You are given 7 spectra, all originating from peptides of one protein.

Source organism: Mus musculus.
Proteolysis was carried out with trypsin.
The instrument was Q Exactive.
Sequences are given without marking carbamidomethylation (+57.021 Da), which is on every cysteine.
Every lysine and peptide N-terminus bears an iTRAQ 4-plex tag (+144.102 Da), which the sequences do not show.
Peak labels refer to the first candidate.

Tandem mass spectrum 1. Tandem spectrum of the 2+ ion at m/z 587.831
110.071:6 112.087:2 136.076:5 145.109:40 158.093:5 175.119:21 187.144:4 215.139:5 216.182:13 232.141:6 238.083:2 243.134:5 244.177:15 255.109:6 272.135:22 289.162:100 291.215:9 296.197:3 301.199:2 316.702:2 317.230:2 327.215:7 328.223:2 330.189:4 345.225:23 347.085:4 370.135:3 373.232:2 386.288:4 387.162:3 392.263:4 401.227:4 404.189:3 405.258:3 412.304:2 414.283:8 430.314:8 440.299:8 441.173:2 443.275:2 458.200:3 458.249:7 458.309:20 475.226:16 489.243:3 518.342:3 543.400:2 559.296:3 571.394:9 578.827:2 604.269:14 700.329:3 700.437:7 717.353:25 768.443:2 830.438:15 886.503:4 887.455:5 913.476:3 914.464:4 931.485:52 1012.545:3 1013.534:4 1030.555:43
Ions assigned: 175.119 y1 +R; 289.162 y2 +N; 404.189 y3 +D; 475.226 y4 +A; 604.269 y5 +E; 717.353 y6 +L; 830.438 y7 +I; 931.485 y8 +T; 244.177 b1 +V; 345.225 b2 +T; 458.309 b3 +I; 571.394 b4 +L; 700.437 b5 +E; 886.503 b7 +AD; 158.093 y1-NH3; 272.135 y2-NH3; 387.162 y3-NH3; 458.200 y4-NH3; 700.329 y6-NH3; 913.476 y8-H2O; 914.464 y8-NH3; 327.215 b2-H2O; 440.299 b3-H2O; 216.182 a1; 317.230 a2; 430.314 a3; 543.400 a4; 578.827 precursor-H2O^2; 187.144 TI-CO internal; 215.139 TI internal; 243.134 LE internal; 328.223 TIL internal; 112.087 immonium R-NH3; 145.109 intact tag
Suggested sequence: VTILEADNR
Probability correct: 0.99
Could also be: none found

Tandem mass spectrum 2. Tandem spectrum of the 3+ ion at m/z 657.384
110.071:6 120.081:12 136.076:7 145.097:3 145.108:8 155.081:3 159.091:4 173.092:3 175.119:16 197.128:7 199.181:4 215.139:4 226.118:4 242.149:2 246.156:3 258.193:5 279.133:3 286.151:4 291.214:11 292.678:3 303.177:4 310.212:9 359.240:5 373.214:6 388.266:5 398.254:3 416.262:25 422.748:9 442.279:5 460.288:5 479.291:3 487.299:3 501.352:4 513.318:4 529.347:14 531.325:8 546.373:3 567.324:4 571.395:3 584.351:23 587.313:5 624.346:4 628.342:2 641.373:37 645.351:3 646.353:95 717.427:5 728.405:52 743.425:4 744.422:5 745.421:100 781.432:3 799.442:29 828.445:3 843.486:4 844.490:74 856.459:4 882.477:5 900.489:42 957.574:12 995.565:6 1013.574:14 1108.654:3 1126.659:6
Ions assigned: 175.119 y1 +R; 303.177 y2 +Q; 416.262 y3 +L; 487.299 y4 +A; 584.351 y5 +P; 292.678 y5^2; 641.373 y6 +G; 728.405 y7 +S; 799.442 y8 +A; 900.489 y9 +T; 1013.574 y10 +L; 1126.659 y11 +L; 246.156 b1 +T; 359.240 b2 +L; 460.288 b3 +T; 531.325 b4 +A; 646.353 b5 +D; 745.421 b6 +V; 844.490 b7 +V; 957.574 b8 +L; 286.151 y2-NH3; 398.254 y3-H2O; 567.324 y5-NH3; 624.346 y6-NH3; 781.432 y8-H2O; 882.477 y9-H2O; 995.565 y10-H2O; 1108.654 y11-H2O; 442.279 b3-H2O; 513.318 b4-H2O; 628.342 b5-H2O; 717.427 a6; 145.097 TA-CO internal; 155.081 GP internal; 173.092 TA internal; 197.128 LT-H2O internal; 215.139 LT internal; 226.118 GPA internal; 242.149 LQ internal; 145.108 intact tag
Suggested sequence: TLTADVVLLTASGPALQR
Probability correct: 0.99
Could also be: none found

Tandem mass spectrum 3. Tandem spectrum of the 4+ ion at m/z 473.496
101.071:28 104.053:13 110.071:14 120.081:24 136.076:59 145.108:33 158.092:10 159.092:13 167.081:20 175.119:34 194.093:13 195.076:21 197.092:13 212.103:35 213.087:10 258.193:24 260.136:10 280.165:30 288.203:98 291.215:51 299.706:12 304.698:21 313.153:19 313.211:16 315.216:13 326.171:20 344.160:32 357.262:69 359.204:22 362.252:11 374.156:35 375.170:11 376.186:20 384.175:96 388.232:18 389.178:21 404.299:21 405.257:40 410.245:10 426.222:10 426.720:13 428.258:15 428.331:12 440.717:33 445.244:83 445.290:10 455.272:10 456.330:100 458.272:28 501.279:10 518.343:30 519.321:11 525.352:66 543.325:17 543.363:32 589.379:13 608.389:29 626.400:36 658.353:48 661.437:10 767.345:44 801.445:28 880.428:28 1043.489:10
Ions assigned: 291.215 y1 +K; 405.257 y2 +N; 518.343 y3 +L; 589.379 y4 +A; 426.222 b3 +GHS; 767.345 b6 +PED; 384.175 b6^2; 880.428 b7 +I; 440.717 b7^2; 1043.489 b8 +Y; 388.232 y2-NH3; 375.170 b6-H2O^2; 101.071 immonium Q; 104.053 immonium M; 110.071 immonium H; 136.076 immonium Y; 145.108 intact tag
Suggested sequence: GHSPEDIYQMALNK
Probability correct: 0.99
Could also be: none found

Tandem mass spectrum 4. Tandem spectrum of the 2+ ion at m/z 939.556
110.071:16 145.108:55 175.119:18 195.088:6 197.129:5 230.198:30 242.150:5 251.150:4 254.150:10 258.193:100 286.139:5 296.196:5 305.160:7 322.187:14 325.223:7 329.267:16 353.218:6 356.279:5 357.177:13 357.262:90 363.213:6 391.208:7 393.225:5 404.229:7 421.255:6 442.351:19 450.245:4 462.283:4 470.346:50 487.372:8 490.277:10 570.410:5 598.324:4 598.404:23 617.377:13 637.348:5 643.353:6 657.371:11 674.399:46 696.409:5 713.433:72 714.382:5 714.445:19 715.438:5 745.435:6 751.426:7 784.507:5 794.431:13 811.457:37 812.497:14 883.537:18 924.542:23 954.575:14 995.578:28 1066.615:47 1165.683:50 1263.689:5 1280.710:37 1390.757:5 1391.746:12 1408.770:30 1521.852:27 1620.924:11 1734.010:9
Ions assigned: 175.119 y1 +R; 322.187 y2 +F; 421.255 y3 +V; 617.377 y5 +PV; 674.399 y6 +G; 811.457 y7 +H; 924.542 y8 +L; 995.578 y9 +A; 1066.615 y10 +A; 1165.683 y11 +V; 1280.710 y12 +D; 1408.770 y13 +Q; 1521.852 y14 +L; 1620.924 y15 +V; 258.193 b1 +L; 357.262 b2 +V; 470.346 b3 +L; 598.404 b4 +Q; 713.433 b5 +D; 812.497 b6 +V; 883.537 b7 +A; 954.575 b8 +A; 305.160 y2-NH3; 404.229 y3-NH3; 657.371 y6-NH3; 794.431 y7-NH3; 1263.689 y12-NH3; 1390.757 y13-H2O; 1391.746 y13-NH3; 696.409 b5-NH3; 230.198 a1; 329.267 a2; 442.351 a3; 570.410 a4; 784.507 a6; 195.088 HG internal; 197.129 PV internal; 242.150 LQ internal; 251.150 LH internal; 254.150 GPV internal; 286.139 DVA internal; 296.196 PVV internal; 353.218 GPVV internal; 357.177 LQD internal; 391.208 HGPV internal; 393.225 AALH internal; 110.071 immonium H; 145.108 intact tag
Suggested sequence: LVLQDVAALHGPVVFR
Probability correct: 0.99
Could also be: none found

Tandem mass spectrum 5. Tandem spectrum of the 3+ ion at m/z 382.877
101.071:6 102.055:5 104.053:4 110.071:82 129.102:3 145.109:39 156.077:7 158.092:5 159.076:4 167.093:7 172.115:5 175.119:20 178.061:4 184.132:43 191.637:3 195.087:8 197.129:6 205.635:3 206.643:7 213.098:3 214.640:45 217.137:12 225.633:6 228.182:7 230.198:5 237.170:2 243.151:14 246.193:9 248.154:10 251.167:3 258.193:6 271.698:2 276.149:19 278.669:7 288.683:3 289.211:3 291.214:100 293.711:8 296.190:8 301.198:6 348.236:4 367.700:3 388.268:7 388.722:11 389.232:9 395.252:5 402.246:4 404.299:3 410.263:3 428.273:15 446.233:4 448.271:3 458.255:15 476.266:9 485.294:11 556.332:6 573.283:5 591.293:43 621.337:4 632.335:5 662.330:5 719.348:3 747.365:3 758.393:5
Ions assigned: 291.214 y1 +K; 428.273 y2 +H; 214.640 y2^2; 485.294 y3 +G; 243.151 y3^2; 556.332 y4 +A; 278.669 y4^2; 758.393 y6 +SD; 276.149 b1 +M; 389.232 b2 +L; 476.266 b3 +S; 591.293 b4 +D; 662.330 b5 +A; 719.348 b6 +G; 410.263 y2-H2O; 458.255 b3-H2O; 573.283 b4-H2O; 248.154 a1; 448.271 a3; 167.093 GH-CO internal; 195.087 GH internal; 104.053 immonium M; 110.071 immonium H; 145.109 intact tag
Suggested sequence: MLSDAGHK
Probability correct: 0.99
Could also be: none found

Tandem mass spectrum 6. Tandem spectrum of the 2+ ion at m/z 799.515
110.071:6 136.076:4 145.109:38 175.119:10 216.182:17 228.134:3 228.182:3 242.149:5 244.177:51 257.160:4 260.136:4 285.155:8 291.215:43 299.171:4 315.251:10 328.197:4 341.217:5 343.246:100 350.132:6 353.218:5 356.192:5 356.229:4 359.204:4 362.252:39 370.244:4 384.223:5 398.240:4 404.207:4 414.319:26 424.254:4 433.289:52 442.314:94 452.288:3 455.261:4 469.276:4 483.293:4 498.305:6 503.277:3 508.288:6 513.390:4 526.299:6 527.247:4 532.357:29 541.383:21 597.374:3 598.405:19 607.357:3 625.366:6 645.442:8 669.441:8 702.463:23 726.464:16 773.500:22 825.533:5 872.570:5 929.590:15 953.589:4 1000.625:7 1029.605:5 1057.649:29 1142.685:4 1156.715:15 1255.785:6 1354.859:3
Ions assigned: 291.215 y1 +K; 362.252 y2 +A; 433.289 y3 +A; 532.357 y4 +V; 645.442 y5 +L; 702.463 y6 +G; 773.500 y7 +A; 872.570 y8 +V; 929.590 y9 +G; 1000.625 y10 +A; 1057.649 y11 +G; 1156.715 y12 +V; 1255.785 y13 +V; 1354.859 y14 +V; 244.177 b1 +V; 343.246 b2 +V; 442.314 b3 +V; 541.383 b4 +V; 598.405 b5 +G; 669.441 b6 +A; 726.464 b7 +G; 825.533 b8 +V; 953.589 b10 +AG; 216.182 a1; 315.251 a2; 414.319 a3; 513.390 a4; 228.134 VGA internal; 242.149 AGL internal; 285.155 VGAG internal; 299.171 AGVA internal; 341.217 VAGL internal; 145.109 intact tag
Suggested sequence: VVVVGAGVAGLVAAK
Probability correct: 0.99
Could also be: none found

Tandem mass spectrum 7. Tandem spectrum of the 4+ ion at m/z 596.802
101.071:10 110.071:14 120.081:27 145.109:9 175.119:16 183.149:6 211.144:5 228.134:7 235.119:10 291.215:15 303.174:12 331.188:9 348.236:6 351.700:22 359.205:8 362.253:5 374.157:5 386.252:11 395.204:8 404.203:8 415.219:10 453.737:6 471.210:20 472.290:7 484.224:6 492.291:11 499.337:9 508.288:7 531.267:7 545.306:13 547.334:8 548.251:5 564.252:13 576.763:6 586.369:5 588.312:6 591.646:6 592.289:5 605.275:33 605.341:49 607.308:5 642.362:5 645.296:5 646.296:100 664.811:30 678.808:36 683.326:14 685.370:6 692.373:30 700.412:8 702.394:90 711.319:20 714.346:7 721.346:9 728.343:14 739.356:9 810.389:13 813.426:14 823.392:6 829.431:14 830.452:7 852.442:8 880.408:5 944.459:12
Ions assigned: 175.119 y1 +R; 395.204 y3 +YG; 508.288 y4 +L; 605.341 y5 +P; 303.174 y5^2; 702.394 y6 +P; 351.700 y6^2; 830.452 y7 +Q; 331.188 b1 +W; 531.267 b3 +AE; 646.296 b4 +D; 880.408 b6 +PH; 484.224 b7^2 +S; 548.251 b8^2 +Q; 576.763 b9^2 +G; 605.275 b10^2 +G; 678.808 b11^2 +F; 728.343 b12^2 +V; 588.312 y5-NH3; 685.370 y6-NH3; 813.426 y7-NH3; 183.149 PL-CO internal; 211.144 PL internal; 228.134 VQ internal; 235.119 PH internal; 564.252 PHSQGG internal; 101.071 immonium Q; 110.071 immonium H; 120.081 immonium F; 145.109 intact tag
Suggested sequence: WAEDPHSQGGFVVQPPLYGR
Probability correct: 0.99
Could also be: none found

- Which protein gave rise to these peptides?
  L-amino-acid oxidase (Il4i1, O09046).

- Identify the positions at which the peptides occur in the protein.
  VVVVGAGVAGLVAAK (61-75), MLSDAGHK (76-83), VTILEADNR (84-92), GHSPEDIYQMALNK (175-188), TLTADVVLLTASGPALQR (309-326), LVLQDVAALHGPVVFR (415-430), WAEDPHSQGGFVVQPPLYGR (441-460).

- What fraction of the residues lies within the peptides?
  In residues: 100 of 630, or 16%.